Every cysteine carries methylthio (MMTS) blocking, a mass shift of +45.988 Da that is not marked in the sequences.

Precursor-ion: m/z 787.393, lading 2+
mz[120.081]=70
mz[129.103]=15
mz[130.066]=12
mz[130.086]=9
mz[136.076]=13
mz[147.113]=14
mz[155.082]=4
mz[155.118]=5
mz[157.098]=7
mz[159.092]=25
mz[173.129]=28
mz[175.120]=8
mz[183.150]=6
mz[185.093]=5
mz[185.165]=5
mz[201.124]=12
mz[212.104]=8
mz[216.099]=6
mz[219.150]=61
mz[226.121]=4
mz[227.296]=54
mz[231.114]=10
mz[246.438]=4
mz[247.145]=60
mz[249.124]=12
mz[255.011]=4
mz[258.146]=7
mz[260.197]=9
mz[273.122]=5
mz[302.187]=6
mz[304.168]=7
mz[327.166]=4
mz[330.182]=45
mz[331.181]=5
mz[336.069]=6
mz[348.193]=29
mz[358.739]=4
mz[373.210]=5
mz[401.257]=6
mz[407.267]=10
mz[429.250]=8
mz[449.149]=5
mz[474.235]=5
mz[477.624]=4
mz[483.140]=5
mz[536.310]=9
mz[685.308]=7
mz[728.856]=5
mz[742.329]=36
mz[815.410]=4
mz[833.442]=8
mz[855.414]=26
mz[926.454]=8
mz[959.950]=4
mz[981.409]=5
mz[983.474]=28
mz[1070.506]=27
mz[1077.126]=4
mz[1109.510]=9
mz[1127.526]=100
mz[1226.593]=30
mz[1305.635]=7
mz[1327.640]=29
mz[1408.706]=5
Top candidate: VFTVGSGALGCEFLK [almost certain]
Mods: only the fixed ones | Elemental formula: C71H112N16O20S2 | Theoretical neutral mass: 1572.7680 Da | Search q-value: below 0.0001
Annotation:
mz[120.081]=70 <imm(F)>
mz[129.103]=15 <y1-H2O>
mz[130.066]=12 <unknown>
mz[130.086]=9 <y1-NH3>
mz[136.076]=13 <unknown>
mz[147.113]=14 <y1>
mz[155.082]=4 <unknown>
mz[155.118]=5 <unknown>
mz[157.098]=7 <int(VG)>
mz[159.092]=25 <unknown>
mz[173.129]=28 <int(TV-CO)>
mz[175.120]=8 <unknown>
mz[183.150]=6 <unknown>
mz[185.093]=5 <unknown>
mz[185.165]=5 <unknown>
mz[201.124]=12 <int(TV)>
mz[212.104]=8 <unknown>
mz[216.099]=6 <int(SGA)>
mz[219.150]=61 <a2>
mz[226.121]=4 <unknown>
mz[227.296]=54 <unknown>
mz[231.114]=10 <int(FT-H2O)>
mz[246.438]=4 <unknown>
mz[247.145]=60 <b2>
mz[249.124]=12 <int(FT)>
mz[255.011]=4 <unknown>
mz[258.146]=7 <int(TVG)>
mz[260.197]=9 <y2>
mz[273.122]=5 <int(GSGA)>
mz[302.187]=6 <unknown>
mz[304.168]=7 <unknown>
mz[327.166]=4 <unknown>
mz[330.182]=45 <b3-H2O>
mz[331.181]=5 <unknown>
mz[336.069]=6 <int(GCE)>
mz[348.193]=29 <b3>
mz[358.739]=4 <unknown>
mz[373.210]=5 <unknown>
mz[401.257]=6 <unknown>
mz[407.267]=10 <y3>
mz[429.250]=8 <b4-H2O>
mz[449.149]=5 <unknown>
mz[474.235]=5 <unknown>
mz[477.624]=4 <unknown>
mz[483.140]=5 <int(GCEF)>
mz[536.310]=9 <y4>
mz[685.308]=7 <y5>
mz[728.856]=5 <y14-H2O(2+)>
mz[742.329]=36 <y6>
mz[815.410]=4 <unknown>
mz[833.442]=8 <unknown>
mz[855.414]=26 <y7>
mz[926.454]=8 <y8>
mz[959.950]=4 <unknown>
mz[981.409]=5 <unknown>
mz[983.474]=28 <y9>
mz[1070.506]=27 <y10>
mz[1077.126]=4 <unknown>
mz[1109.510]=9 <y11-H2O>
mz[1127.526]=100 <y11>
mz[1226.593]=30 <y12>
mz[1305.635]=7 <unknown>
mz[1327.640]=29 <y13>
mz[1408.706]=5 <unknown>

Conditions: Species sampled: Arabidopsis thaliana. Conditions of this sample: strain: Col-0; material: seedlings, 7-day-old; extract: streptavidin pull-down of biotinylated proteins, on-bead trypsin digest. Digestion was done with trypsin. For these measurements the instrument was Orbitrap Exploris 480 and fragmentation was done by HCD.